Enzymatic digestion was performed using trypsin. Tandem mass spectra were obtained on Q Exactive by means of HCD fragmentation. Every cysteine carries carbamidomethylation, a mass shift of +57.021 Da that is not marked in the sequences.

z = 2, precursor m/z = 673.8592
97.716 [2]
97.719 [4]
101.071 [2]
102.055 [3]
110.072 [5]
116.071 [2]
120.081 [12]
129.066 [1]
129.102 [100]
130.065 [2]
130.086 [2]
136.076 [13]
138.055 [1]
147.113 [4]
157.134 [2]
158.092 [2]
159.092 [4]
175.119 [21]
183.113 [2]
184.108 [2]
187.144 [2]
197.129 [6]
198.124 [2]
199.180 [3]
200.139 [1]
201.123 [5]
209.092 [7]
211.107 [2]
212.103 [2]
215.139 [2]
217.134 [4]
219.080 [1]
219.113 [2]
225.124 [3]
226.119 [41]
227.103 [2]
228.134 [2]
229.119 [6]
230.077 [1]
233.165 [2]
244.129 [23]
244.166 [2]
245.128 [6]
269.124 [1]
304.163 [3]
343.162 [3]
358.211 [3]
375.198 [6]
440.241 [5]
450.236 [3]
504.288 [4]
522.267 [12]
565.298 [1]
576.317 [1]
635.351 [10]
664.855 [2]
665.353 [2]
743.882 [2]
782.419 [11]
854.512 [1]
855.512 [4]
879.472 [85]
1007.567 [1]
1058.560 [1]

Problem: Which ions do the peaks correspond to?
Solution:
ion	m/z
y1	175.119
y2	304.163
y3	375.198
y4	522.267
y5	635.351
y6	782.419
y7	879.472
y7++	440.241
y8	1007.567
y8++	504.288
b2	225.124
b5	565.298
y1-NH3	158.092
b4-H2O	450.236
a2	197.129
parent-H2O++	664.855
int PFL	358.211
int PFLFA	576.317
Q immonium	101.071
E immonium	102.055
F immonium	120.081
parent-H2O++ 13C	665.353

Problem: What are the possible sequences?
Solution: [-17.0265]-QLDKPFLFAER (prob. 99%)

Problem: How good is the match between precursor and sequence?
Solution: Theoretical m/z = 673.8588, thus error = +0.6 ppm.

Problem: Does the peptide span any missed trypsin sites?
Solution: No.

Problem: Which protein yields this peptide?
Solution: Orotate phosphoribosyltransferase (pyrE, B5YA22, Coprothermobacter proteolyticus), residues 82 to 92.

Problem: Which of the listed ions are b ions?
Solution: b2 and b5.